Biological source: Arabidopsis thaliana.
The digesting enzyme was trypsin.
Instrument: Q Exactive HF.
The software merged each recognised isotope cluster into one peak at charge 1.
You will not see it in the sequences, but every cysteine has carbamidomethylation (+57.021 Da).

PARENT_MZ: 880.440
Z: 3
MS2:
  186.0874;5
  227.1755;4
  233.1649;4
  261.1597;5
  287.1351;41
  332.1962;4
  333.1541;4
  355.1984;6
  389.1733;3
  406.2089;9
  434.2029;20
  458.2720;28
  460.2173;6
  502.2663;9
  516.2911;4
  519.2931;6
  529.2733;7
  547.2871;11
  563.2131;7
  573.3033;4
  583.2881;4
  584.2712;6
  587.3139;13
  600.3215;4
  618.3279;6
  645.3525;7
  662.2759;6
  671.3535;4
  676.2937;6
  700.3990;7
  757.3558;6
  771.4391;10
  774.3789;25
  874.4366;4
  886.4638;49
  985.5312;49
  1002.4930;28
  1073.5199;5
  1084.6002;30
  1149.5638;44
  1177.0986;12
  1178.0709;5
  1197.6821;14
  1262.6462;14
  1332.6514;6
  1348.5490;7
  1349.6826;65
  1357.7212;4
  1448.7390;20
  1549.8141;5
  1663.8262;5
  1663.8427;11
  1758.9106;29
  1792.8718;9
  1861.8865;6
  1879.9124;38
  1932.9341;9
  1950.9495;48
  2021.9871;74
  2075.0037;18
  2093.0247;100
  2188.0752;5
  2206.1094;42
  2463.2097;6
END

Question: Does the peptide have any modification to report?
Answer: No.

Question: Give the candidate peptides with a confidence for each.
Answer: TGQFLAAASENTVSIFDIENNNKR (prob. 99%)

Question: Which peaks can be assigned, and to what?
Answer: int. GQ (186.0874), int. FL-CO (233.1649), int. FL (261.1597), b3 (287.1351), int. FLA (332.1962), int. GQF (333.1541), a4 (406.2089), b4 (434.2029), a5 (519.2931), b5-H2O (529.2733), b5 (547.2871), b6 (618.3279), b7-H2O (671.3535), y6-NH3 (757.3558), y6 (774.3789), p-H2O^3 (874.4366), y8 (1002.4930), y9 (1149.5638), y21^2 (1177.0986), y10 (1262.6462), y11-NH3 (1332.6514), y11 (1349.6826), y12 (1448.7390), y14 (1663.8427), y15 (1792.8718), y16-H2O (1861.8865), y16 (1879.9124), y17-H2O (1932.9341), y17 (1950.9495), y18 (2021.9871), y19-H2O (2075.0037), y19 (2093.0247), y20-H2O (2188.0752), y20 (2206.1094), y22-H2O (2463.2097)

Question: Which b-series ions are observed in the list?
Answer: b3, b4, b5 and b6.

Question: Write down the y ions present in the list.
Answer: y6, y8, y9, y10, y11, y12, y14, y15, y16, y17, y18, y19, y20 and y21.

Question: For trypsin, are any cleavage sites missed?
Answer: After K23; 1 in total.